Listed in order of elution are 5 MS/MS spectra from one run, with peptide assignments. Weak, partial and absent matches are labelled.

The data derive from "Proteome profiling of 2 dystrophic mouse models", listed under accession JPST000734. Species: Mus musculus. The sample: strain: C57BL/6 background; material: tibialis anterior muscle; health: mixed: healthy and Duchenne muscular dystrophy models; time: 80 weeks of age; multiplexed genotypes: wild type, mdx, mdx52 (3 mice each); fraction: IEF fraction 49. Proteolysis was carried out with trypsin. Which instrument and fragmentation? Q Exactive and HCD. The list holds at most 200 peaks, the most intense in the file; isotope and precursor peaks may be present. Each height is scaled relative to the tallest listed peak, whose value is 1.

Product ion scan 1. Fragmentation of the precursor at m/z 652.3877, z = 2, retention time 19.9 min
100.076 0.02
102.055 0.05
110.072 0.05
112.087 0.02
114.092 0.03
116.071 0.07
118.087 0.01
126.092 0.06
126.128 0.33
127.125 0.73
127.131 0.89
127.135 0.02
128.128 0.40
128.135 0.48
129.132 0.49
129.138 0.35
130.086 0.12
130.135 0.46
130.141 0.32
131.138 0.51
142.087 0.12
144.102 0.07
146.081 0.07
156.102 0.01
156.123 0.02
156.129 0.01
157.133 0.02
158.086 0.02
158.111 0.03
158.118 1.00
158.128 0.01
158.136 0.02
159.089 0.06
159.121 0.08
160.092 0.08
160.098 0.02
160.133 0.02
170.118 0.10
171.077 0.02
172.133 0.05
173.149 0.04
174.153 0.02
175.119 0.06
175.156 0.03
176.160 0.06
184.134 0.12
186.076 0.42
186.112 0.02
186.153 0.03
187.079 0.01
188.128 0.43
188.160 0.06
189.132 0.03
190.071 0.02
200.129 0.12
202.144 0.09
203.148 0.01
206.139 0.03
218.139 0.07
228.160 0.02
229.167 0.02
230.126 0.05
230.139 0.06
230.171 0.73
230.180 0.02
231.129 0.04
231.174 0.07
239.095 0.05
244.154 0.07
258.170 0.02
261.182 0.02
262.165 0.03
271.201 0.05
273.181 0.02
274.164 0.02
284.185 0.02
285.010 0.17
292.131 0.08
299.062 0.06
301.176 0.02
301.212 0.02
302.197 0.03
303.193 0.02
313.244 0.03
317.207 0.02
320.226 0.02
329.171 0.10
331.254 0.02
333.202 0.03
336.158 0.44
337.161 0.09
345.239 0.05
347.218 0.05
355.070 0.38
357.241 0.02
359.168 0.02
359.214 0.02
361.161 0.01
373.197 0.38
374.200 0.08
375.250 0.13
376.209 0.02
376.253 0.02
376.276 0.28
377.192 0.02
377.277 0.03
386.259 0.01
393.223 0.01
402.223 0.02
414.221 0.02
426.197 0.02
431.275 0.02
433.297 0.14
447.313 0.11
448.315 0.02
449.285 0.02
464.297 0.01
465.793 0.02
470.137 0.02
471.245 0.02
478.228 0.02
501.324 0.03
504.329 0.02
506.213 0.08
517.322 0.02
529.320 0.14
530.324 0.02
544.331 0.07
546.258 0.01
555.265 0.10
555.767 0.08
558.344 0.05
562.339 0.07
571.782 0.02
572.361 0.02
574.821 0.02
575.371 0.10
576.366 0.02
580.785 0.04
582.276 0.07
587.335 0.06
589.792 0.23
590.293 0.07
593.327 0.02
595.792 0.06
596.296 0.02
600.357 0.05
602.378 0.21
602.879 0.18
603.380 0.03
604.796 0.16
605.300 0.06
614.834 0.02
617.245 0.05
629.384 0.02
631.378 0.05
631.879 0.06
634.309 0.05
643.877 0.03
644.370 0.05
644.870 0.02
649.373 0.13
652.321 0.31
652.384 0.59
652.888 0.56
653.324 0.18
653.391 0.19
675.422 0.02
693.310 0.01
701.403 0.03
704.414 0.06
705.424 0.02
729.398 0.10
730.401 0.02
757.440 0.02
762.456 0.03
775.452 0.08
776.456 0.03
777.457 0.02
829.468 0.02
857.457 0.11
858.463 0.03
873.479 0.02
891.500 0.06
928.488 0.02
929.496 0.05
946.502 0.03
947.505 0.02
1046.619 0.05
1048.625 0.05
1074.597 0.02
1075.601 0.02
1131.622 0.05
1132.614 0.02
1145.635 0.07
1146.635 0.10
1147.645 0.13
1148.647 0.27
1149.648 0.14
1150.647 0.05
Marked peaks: 102.055 is immonium E, 126.128 is reporter ion, 127.125 is reporter ion, 127.131 is reporter ion, 127.135 is reporter ion, 128.128 is reporter ion, 128.135 is reporter ion, 129.132 is reporter ion, 129.138 is reporter ion, 130.135 is reporter ion, 130.141 is reporter ion, 131.138 is reporter ion, 230.171 is cleaved tag, 231.174 is cleaved tag M+1, 376.276 is y1, 377.277 is y1 M+1, 447.313 is y2, 448.315 is y2 M+1, 501.324 is a2, 529.320 is b2, 530.324 is b2 M+1, 558.344 is y3-NH3, 572.361 is a3, 575.371 is y3, 600.357 is b3, 643.877 is prec-NH3^2, 652.384 is prec^2, 652.888 is prec^2 M+1, 653.391 is prec^2 M+2, 701.403 is a4, 704.414 is y4, 705.424 is y4 M+1, 729.398 is b4, 730.401 is b4 M+1, 757.440 is y5-H2O, 775.452 is y5, 776.456 is y5 M+1, 777.457 is y5 M+2, 857.457 is b5, 858.463 is b5 M+1, 928.488 is b6
Putative peptide: [TMT6plex]-AK[Succinyl]AEQAK[TMT6plex]
Estimated confidence: possible, 40%

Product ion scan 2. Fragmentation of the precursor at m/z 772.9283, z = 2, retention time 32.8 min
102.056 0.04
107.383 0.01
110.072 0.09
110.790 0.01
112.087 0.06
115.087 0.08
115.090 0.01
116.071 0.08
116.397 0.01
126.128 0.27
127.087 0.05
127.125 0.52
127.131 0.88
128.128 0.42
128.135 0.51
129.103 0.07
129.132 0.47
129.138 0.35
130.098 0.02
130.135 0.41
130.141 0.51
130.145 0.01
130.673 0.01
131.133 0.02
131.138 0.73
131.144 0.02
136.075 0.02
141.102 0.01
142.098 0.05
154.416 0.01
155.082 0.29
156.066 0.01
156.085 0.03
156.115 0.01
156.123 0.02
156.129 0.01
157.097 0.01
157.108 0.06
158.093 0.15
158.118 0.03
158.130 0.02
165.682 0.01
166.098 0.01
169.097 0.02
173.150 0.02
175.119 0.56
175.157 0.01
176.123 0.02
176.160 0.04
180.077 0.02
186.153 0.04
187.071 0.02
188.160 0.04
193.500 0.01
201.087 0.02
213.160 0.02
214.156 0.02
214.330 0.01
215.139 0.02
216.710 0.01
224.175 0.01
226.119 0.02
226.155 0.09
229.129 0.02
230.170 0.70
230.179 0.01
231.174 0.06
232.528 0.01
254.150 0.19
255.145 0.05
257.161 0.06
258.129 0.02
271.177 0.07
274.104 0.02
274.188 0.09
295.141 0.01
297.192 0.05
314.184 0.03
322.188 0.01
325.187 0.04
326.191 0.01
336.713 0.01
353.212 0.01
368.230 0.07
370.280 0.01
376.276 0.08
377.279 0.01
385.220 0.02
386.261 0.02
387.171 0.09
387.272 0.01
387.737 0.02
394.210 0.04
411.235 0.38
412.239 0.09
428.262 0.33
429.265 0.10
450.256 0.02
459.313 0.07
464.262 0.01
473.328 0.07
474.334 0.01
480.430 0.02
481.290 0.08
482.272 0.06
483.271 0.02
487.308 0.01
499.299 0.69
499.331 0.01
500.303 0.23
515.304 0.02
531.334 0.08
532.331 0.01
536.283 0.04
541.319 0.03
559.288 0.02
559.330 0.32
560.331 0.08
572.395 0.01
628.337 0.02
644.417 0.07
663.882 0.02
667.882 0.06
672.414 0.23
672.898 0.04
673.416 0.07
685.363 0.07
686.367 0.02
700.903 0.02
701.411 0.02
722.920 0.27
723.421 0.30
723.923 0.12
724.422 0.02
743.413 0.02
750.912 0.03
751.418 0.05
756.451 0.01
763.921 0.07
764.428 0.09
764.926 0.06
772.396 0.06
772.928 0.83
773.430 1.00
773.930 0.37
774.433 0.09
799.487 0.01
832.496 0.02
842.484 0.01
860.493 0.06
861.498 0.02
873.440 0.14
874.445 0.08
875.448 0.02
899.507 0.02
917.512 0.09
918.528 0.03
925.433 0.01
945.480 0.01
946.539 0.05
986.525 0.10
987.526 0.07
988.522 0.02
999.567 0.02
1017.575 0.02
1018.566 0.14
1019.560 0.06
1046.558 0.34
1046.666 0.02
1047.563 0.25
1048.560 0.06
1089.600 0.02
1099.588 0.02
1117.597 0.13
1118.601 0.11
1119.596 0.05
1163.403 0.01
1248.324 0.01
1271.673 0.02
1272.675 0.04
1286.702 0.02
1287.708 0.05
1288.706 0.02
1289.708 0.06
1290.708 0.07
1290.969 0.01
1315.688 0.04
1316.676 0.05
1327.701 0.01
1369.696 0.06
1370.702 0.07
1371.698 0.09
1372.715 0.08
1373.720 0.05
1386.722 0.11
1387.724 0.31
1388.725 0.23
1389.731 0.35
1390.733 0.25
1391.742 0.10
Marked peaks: 102.056 is immonium E, 112.087 is immonium R-NH3, 126.128 is reporter ion, 127.087 is internal PG-CO, 127.125 is reporter ion, 127.131 is reporter ion, 128.128 is reporter ion, 128.135 is reporter ion, 129.103 is internal GV-CO, 129.132 is reporter ion, 129.138 is reporter ion, 130.135 is reporter ion, 130.141 is reporter ion, 130.145 is reporter ion, 131.133 is reporter ion, 131.138 is reporter ion, 131.144 is reporter ion, 141.102 is internal AP-CO, 155.082 is internal PG, 156.085 is internal PG M+1, 157.097 is internal GV, 157.108 is y1-H2O, 158.093 is y1-NH3, 169.097 is internal AP, 175.119 is y1, 176.123 is y1 M+1, 187.071 is internal GE, 201.087 is internal EA, 215.139 is internal LT, 226.119 is internal APG, 230.170 is cleaved tag, 231.174 is cleaved tag M+1, 254.150 is internal PGV, 257.161 is y2-NH3, 274.104 is internal SGE, 274.188 is y2, 314.184 is y3-NH3, 325.187 is internal APGV, 326.191 is internal APGV M+1, 411.235 is y4-NH3, 412.239 is y4-NH3 M+1, 428.262 is y4, 429.265 is y4 M+1, 450.256 is b6-H2O^2, 482.272 is y5-NH3, 499.299 is y5, 500.303 is y5 M+1, 531.334 is a2, 541.319 is b2-H2O, 559.330 is b2, 560.331 is b2 M+1, 628.337 is y6, 644.417 is a3, 672.414 is b3, 673.416 is b3 M+1, 685.363 is y7, 686.367 is y7 M+1, 763.921 is prec-H2O^2, 764.428 is prec-H2O^2 M+1, 764.926 is prec-H2O^2 M+2, 772.928 is prec^2, 773.430 is prec^2 M+1, 773.930 is prec^2 M+2, 774.433 is prec^2 M+3, 832.496 is a5, 842.484 is b5-H2O, 860.493 is b5, 861.498 is b5 M+1, 873.440 is y9, 874.445 is y9 M+1, 875.448 is y9 M+2, 899.507 is b6-H2O, 917.512 is b6, 986.525 is y10, 987.526 is y10 M+1, 988.522 is y10 M+2, 1018.566 is a7, 1019.560 is a7 M+1, 1046.558 is b7, 1047.563 is b7 M+1, 1048.560 is b7 M+2, 1089.600 is a8, 1099.588 is b8-H2O, 1117.597 is b8, 1118.601 is b8 M+1, 1119.596 is b8 M+2, 1271.673 is b10
Putative peptide: [TMT6plex]-TK[Succinyl]LTSGEAPGVR
Estimated confidence: probable, 90%
Explained intensity: 74%
Protein's organism: Mus musculus
Order not shown by the fragments: T1-K2, T4-S5, P9-G10

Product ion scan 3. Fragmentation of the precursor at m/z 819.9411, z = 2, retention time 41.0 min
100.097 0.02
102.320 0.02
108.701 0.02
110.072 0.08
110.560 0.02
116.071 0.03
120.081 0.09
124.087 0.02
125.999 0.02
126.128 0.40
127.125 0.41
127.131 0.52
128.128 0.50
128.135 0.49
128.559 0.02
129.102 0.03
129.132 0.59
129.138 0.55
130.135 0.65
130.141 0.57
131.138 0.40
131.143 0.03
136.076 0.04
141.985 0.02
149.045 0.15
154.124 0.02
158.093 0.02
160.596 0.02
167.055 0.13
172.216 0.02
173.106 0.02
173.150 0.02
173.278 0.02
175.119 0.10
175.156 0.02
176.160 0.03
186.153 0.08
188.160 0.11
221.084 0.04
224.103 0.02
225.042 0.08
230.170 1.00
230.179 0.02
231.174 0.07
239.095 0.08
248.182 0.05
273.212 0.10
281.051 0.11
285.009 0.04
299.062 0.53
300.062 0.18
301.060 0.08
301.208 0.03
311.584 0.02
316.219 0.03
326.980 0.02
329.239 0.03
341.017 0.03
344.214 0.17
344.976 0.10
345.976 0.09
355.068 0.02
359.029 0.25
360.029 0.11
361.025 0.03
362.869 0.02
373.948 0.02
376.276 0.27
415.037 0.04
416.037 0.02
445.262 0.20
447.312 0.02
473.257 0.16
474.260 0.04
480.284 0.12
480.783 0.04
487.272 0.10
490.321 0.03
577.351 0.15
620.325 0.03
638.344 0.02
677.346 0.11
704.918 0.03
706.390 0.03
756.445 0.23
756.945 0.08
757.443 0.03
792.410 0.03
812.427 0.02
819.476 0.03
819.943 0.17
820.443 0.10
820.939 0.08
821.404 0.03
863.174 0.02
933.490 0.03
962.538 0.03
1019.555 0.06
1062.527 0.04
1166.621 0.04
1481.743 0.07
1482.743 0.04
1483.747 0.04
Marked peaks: 120.081 is immonium F, 126.128 is reporter ion, 127.125 is reporter ion, 127.131 is reporter ion, 128.128 is reporter ion, 128.135 is reporter ion, 129.132 is reporter ion, 129.138 is reporter ion, 130.135 is reporter ion, 130.141 is reporter ion, 131.138 is reporter ion, 131.143 is reporter ion, 230.170 is cleaved tag, 231.174 is cleaved tag M+1, 316.219 is a1, 344.214 is b1, 376.276 is y1, 445.262 is a2, 473.257 is b2, 474.260 is b2 M+1, 490.321 is y2, 577.351 is y3, 620.325 is b3, 677.346 is b4, 706.390 is y4, 819.943 is prec^2, 820.443 is prec^2 M+1, 820.939 is prec^2 M+2, 933.490 is b6, 962.538 is y6, 1019.555 is y7, 1062.527 is b7, 1166.621 is y8
Putative peptide: [TMT6plex]-NEFGE[Methyl]LESNK[TMT6plex]
Estimated confidence: probable, 85%
Explained intensity: 66%
Protein's organism: Mus musculus
Order not shown by the fragments: E5-L6

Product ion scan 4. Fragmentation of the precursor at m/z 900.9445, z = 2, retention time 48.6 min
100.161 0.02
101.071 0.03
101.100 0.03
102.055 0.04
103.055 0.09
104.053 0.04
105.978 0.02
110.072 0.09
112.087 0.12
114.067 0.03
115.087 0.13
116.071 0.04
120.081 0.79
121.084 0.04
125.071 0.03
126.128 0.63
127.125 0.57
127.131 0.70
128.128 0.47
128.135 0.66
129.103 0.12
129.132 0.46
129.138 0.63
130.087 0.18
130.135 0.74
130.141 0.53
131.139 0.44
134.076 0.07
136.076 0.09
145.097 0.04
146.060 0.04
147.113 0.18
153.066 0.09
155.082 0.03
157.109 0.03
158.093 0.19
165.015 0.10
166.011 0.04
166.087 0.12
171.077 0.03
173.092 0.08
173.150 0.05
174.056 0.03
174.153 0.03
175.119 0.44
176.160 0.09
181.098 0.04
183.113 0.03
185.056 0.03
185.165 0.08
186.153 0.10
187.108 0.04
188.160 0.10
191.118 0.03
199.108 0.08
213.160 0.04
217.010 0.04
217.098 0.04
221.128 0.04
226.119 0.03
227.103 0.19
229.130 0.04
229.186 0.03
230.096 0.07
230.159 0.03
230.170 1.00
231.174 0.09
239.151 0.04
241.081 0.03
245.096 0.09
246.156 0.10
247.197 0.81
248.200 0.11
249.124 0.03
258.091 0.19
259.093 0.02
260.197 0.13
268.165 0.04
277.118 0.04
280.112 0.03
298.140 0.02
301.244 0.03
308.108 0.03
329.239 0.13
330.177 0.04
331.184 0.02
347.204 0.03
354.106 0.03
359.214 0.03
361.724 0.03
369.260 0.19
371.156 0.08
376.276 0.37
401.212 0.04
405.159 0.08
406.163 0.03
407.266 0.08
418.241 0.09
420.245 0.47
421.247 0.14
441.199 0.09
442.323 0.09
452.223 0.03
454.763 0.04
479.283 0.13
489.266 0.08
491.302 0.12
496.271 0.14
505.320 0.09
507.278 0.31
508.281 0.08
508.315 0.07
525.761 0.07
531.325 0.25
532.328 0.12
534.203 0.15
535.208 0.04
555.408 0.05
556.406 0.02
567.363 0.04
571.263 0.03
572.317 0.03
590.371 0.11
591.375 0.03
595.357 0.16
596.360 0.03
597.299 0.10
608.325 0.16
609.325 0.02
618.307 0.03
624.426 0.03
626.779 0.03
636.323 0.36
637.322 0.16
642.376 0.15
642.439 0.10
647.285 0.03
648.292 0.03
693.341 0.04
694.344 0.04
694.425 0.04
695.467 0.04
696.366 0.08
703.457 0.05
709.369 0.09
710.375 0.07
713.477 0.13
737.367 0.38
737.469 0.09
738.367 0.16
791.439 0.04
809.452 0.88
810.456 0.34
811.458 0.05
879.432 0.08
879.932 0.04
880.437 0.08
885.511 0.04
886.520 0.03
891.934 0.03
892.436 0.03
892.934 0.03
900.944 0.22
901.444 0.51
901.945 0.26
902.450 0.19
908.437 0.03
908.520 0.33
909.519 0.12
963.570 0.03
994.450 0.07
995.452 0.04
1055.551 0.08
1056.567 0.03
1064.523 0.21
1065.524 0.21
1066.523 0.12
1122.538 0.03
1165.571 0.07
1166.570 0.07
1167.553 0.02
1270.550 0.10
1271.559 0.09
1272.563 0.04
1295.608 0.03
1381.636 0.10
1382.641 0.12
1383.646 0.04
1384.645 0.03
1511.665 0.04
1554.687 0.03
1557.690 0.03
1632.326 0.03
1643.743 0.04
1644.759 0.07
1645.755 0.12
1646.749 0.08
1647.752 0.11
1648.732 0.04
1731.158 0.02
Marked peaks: 102.055 is immonium E, 112.087 is immonium R-NH3, 120.081 is immonium F, 121.084 is immonium F M+1, 126.128 is reporter ion, 127.125 is reporter ion, 127.131 is reporter ion, 128.128 is reporter ion, 128.135 is reporter ion, 129.132 is reporter ion, 129.138 is reporter ion, 130.135 is reporter ion, 130.141 is reporter ion, 131.139 is reporter ion, 157.109 is y1-H2O, 158.093 is y1-NH3, 175.119 is y1, 229.130 is y2-NH3, 230.170 is cleaved tag, 231.174 is cleaved tag M+1, 246.156 is y2, 330.177 is y3-NH3, 347.204 is y3, 401.212 is y4-NH3, 405.159 is internal PC[Carbamidomethyl]F, 406.163 is internal PC[Carbamidomethyl]F M+1, 418.241 is y4, 420.245 is b1, 421.247 is b1 M+1, 479.283 is a2, 489.266 is b2-H2O, 507.278 is b2, 508.281 is b2 M+1, 531.325 is y5, 532.328 is y5 M+1, 534.203 is internal PC[Carbamidomethyl]FE, 535.208 is internal PC[Carbamidomethyl]FE M+1, 608.325 is a3, 609.325 is a3 M+1, 618.307 is b3-H2O, 636.323 is b3, 637.322 is b3 M+1, 647.285 is internal PC[Carbamidomethyl]FEI, 709.369 is a4, 710.375 is a4 M+1, 737.367 is b4, 738.367 is b4 M+1, 891.934 is prec-H2O^2, 892.436 is prec-H2O^2 M+1, 892.934 is prec-H2O^2 M+2, 900.944 is prec^2, 994.450 is b6, 995.452 is b6 M+1, 1064.523 is y9, 1065.524 is y9 M+1, 1066.523 is y9 M+2, 1165.571 is y10, 1166.570 is y10 M+1, 1270.550 is b8, 1271.559 is b8 M+1, 1272.563 is b8 M+2, 1381.636 is y12, 1382.641 is y12 M+1, 1383.646 is y12 M+2, 1384.645 is y12 M+3
Putative peptide: [TMT6plex]-W[Trp->Kynurenin]SETPC[Carbamidomethyl]FEIATAR
Estimated confidence: probable, 90%
Explained intensity: 54%
Order not shown by the fragments: P5-C6, F7-E8

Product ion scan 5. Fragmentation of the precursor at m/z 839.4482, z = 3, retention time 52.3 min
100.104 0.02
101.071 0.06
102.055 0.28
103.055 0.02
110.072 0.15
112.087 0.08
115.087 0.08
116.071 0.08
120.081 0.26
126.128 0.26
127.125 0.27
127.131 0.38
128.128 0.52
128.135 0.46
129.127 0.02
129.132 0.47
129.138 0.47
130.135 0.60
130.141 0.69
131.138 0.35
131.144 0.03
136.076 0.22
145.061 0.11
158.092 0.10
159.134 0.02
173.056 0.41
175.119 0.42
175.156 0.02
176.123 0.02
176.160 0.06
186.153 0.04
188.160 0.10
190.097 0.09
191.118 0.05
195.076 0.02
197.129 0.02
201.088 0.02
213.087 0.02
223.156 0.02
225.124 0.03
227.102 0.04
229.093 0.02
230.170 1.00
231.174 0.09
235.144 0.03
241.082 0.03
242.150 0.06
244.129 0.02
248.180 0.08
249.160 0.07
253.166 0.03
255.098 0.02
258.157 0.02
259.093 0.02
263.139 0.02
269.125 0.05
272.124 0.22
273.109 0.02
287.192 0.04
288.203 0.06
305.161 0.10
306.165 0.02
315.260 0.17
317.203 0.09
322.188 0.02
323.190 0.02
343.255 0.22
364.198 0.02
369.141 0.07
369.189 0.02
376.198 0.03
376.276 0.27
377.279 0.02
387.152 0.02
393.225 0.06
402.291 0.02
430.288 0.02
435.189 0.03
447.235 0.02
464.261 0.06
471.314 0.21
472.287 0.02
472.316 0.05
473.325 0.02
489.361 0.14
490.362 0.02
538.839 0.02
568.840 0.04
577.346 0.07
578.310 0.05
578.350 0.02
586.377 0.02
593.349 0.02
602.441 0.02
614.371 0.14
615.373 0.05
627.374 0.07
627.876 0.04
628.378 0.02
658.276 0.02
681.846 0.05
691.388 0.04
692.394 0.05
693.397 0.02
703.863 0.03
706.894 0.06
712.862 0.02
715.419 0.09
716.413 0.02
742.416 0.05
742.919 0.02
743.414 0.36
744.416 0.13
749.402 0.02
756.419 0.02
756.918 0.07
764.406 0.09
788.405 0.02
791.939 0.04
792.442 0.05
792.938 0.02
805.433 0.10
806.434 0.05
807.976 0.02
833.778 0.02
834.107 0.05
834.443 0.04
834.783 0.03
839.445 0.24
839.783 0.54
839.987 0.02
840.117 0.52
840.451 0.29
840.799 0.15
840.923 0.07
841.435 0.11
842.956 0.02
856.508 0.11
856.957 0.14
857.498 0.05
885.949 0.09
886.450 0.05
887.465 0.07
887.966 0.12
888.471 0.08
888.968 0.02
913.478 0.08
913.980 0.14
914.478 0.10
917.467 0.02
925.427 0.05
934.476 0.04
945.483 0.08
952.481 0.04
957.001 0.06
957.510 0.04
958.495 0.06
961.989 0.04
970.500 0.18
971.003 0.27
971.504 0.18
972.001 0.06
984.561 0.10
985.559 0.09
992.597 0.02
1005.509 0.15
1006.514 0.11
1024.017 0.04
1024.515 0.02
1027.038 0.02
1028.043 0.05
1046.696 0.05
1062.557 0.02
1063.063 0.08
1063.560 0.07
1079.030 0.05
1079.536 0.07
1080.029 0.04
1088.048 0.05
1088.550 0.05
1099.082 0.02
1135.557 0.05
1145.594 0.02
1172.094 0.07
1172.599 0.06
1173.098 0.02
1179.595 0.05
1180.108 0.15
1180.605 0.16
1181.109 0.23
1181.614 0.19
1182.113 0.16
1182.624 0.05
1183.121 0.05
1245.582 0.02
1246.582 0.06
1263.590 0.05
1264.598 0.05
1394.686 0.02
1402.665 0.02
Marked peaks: 101.071 is immonium Q, 102.055 is immonium E, 112.087 is immonium R-NH3, 120.081 is immonium F, 126.128 is reporter ion, 127.125 is reporter ion, 127.131 is reporter ion, 128.128 is reporter ion, 128.135 is reporter ion, 129.127 is reporter ion, 129.132 is reporter ion, 129.138 is reporter ion, 130.135 is reporter ion, 130.141 is reporter ion, 131.138 is reporter ion, 131.144 is reporter ion, 158.092 is y1-NH3, 175.119 is y1, 176.123 is y1 M+1, 230.170 is cleaved tag, 231.174 is cleaved tag M+1, 305.161 is y2-NH3, 306.165 is y2-NH3 M+1, 315.260 is a1, 322.188 is y2, 343.255 is b1, 376.198 is y3-NH3, 393.225 is y3, 447.235 is y4-NH3, 464.261 is y4, 471.314 is b2, 472.316 is b2 M+1, 577.346 is y5, 578.350 is y5 M+1, 586.377 is a3, 614.371 is b3, 615.373 is b3 M+1, 627.374 is b8^2, 627.876 is b8^2 M+1, 628.378 is b8^2 M+2, 691.388 is y6, 715.419 is a4, 743.414 is b4, 744.416 is b4 M+1, 756.419 is b10^2, 788.405 is y7-NH3, 791.939 is b11^2, 792.442 is b11^2 M+1, 792.938 is b11^2 M+2, 805.433 is y7, 806.434 is y7 M+1, 833.778 is prec-NH3^3, 834.107 is prec-NH3^3 M+1, 834.443 is prec-NH3^3 M+2, 834.783 is prec-NH3^3 M+3, 839.445 is prec^3, 839.783 is prec^3 M+1, 840.117 is prec^3 M+2, 840.451 is prec^3 M+3, 887.465 is y15^2, 887.966 is y15^2 M+1, 888.471 is y15^2 M+2, 888.968 is y15^2 M+3, 913.478 is b13^2, 913.980 is b13^2 M+1, 914.478 is b13^2 M+2, 934.476 is y8, 961.989 is b14-NH3^2, 970.500 is b14^2, 971.003 is b14^2 M+1, 971.504 is b14^2 M+2, 972.001 is b14^2 M+3, 984.561 is b6, 985.559 is b6 M+1, 1005.509 is y9, 1006.514 is y9 M+1, 1027.038 is b15^2, 1062.557 is b16^2, 1079.030 is y18-NH3^2, 1079.536 is y18-NH3^2 M+1, 1080.029 is y18-NH3^2 M+2, 1245.582 is y11-H2O, 1246.582 is y11-NH3, 1263.590 is y11, 1264.598 is y11 M+1, 1402.665 is y12-NH3
Putative peptide: [TMT6plex]-LQE[Methyl]EIQLREEAENNLAAFR
Estimated confidence: probable, 90%
Explained intensity: 66%
Protein's organism: Mus musculus
Order not shown by the fragments: I5-Q6, L7-R8